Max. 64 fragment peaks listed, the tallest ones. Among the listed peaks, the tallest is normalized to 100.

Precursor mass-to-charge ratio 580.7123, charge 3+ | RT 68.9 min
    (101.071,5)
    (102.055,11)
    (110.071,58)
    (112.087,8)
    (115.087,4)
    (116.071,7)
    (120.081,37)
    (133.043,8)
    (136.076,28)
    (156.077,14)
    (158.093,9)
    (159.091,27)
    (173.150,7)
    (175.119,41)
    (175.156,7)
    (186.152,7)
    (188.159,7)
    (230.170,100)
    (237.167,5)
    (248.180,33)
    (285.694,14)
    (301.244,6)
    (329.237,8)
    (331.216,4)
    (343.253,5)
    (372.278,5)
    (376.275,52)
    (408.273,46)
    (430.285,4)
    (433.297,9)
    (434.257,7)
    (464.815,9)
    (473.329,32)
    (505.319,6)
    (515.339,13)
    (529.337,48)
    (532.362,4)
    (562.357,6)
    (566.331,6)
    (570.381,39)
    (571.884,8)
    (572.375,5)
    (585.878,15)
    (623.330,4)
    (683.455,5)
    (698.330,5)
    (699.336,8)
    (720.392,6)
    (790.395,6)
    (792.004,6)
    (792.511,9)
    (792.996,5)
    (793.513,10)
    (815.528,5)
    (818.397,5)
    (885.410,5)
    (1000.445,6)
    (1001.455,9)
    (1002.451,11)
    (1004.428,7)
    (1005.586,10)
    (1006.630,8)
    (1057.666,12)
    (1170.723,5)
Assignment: (tmt)-LK(tmt)DIEIPPK(tmt) (confidence 99%)
Elemental formula: C73[13C]12H145N14[15N]3O20 | Calculated mass: 1739.1165 Da | Precursor error: -0.8 ppm | Explained intensity: 42% | Cleavages seen: 7 of 8 | Protein match: Apolipoprotein B (APOB, A0A8I3S4D1) | Position in protein: 2631-2639 | Protein's organism: Canis lupus | Measured neutral mass: 1739.115 Da
Peaks accounted for:
| m/z | ion |
|---|---|
| 230.170 | whole tag |
| 376.275 | y1 |
| 529.337 | b5^2+ |
| 408.273 | b3^2+ |
| 570.381 | y3 |
| 473.329 | y2 |
| 585.878 | b6^2+ |
| 285.694 | y3^2+ |
| 1057.666 | b5 |
| 102.055 | imm. E |
| 464.815 | b4^2+ |
| 237.167 | y2^2+ |
| 343.253 | b1 |

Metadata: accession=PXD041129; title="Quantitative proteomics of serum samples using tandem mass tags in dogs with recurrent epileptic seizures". The sample is from Canis lupus. Recorded for this sample: material: serum. The peptides come from proteins digested with trypsin. Instrument used: Q Exactive.